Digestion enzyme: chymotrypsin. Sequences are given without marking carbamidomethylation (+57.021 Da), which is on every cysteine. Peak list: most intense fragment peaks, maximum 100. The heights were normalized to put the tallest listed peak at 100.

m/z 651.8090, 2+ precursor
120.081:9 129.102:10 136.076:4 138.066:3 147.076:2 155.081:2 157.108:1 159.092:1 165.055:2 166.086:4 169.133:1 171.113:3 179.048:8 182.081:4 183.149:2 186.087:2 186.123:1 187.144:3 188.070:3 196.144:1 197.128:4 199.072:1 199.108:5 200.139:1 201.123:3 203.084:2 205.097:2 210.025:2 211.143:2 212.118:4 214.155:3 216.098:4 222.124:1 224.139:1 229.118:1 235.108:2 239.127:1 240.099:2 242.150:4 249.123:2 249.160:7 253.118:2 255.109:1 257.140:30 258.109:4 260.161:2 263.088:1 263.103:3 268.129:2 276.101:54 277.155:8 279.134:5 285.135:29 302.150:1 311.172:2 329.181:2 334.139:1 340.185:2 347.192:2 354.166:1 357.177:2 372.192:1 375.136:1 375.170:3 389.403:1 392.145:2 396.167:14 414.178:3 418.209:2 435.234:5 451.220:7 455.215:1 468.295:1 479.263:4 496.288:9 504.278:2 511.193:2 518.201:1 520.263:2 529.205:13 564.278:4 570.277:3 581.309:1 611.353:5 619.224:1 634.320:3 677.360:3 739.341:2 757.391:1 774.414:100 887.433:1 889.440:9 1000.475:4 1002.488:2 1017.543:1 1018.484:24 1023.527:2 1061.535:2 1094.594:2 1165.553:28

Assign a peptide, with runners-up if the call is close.
HFEDPIERPY
P(correct): 99%

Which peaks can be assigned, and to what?
120.081 [imm(F)], 136.076 [imm(Y)], 182.081 [y1], 183.149 [int. PI-CO], 211.143 [int. PI], 257.140 [a2], 279.134 [y2], 285.135 [b2], 340.185 [int. PIE], 392.145 [int. FED], 396.167 [b3-H2O], 414.178 [b3], 418.209 [y3-NH3], 435.234 [y3], 455.215 [int. EDPI], 496.288 [int. PIER], 511.193 [b4-H2O], 529.205 [b4], 564.278 [y4], 677.360 [y5], 739.341 [b6], 757.391 [y6-NH3], 774.414 [y6], 889.440 [y7], 1000.475 [y8-H2O], 1018.484 [y8], 1165.553 [y9]